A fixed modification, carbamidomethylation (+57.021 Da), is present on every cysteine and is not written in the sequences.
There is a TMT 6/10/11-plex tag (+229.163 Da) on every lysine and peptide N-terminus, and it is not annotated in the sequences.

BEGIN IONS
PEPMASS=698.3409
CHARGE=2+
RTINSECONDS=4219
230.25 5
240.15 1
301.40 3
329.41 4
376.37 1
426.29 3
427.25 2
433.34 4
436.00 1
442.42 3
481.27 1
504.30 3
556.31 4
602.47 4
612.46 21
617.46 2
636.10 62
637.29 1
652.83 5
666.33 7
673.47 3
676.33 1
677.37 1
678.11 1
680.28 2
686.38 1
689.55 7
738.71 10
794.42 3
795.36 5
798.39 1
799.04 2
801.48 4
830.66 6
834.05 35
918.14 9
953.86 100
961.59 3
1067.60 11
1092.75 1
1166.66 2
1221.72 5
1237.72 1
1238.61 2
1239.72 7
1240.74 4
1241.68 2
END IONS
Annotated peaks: 301.40 a1, 329.41 b1, 442.42 b2, 602.47 b3, 673.47 b4, 689.55 p-H2O++, 794.42 y6, 801.48 b5, 961.59 b6, 1067.60 y8, 1221.72 b8
Likeliest peptide: VLCAQCMER
How sure: secure, 99%
Mods: only the fixed ones
Monoisotopic mass: 1394.6672 Da
Precursor mass error: +0.1 ppm
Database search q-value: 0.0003
From protein: TRAF-type domain-containing protein (PAPYR_11366, A0ABQ8U5P1)
Location: 203-211
Observed mass: 1394.667 Da
Order not fixed by the main ion series: M7-E8

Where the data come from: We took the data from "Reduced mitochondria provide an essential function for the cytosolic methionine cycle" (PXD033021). The sample under study is from Paratrimastix pyriformis. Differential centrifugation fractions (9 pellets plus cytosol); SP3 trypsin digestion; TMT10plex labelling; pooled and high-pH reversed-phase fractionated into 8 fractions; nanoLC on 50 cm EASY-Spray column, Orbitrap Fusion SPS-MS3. Recorded for this sample: material: cells; tmt channels: differential centrifugation subcellular fractions (LOPIT). The proteins were cleaved with trypsin. The mass spectrometer used was Orbitrap Fusion, with CID as the fragmentation method. The fragment scans are low resolution (about ±0.5 m/z).